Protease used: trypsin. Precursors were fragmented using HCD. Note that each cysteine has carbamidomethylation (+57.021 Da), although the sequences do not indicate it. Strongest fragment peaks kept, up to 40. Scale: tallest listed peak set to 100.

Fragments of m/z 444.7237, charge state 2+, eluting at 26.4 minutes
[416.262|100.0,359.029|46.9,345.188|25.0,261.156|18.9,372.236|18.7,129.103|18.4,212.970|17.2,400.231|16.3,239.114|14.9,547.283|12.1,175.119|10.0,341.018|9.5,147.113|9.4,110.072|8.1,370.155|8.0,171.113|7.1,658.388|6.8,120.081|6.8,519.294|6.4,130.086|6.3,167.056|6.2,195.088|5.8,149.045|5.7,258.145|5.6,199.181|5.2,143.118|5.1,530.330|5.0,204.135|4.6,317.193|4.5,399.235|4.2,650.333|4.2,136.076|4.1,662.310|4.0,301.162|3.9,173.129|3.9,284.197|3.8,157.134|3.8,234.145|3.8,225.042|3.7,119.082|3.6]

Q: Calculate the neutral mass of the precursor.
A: Computed: 887.433 Da. Method: (m/z − 1.00728) × 2.

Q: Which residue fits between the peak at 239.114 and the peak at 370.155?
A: Peak-to-peak difference 131.041; matches methionine (M), residue mass 131.040.

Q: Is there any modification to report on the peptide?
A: No, there is none to report.

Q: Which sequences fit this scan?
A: THMPFQK
Confidence in the match: fairly high, 95%
Alternatives: none

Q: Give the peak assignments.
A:
129.103 → y1-H2O
239.114 → b2
147.113 → y1
110.072 → immonium H
370.155 → b3
120.081 → immonium F
519.294 → y4
130.086 → y1-NH3
258.145 → y2-NH3
650.333 → y5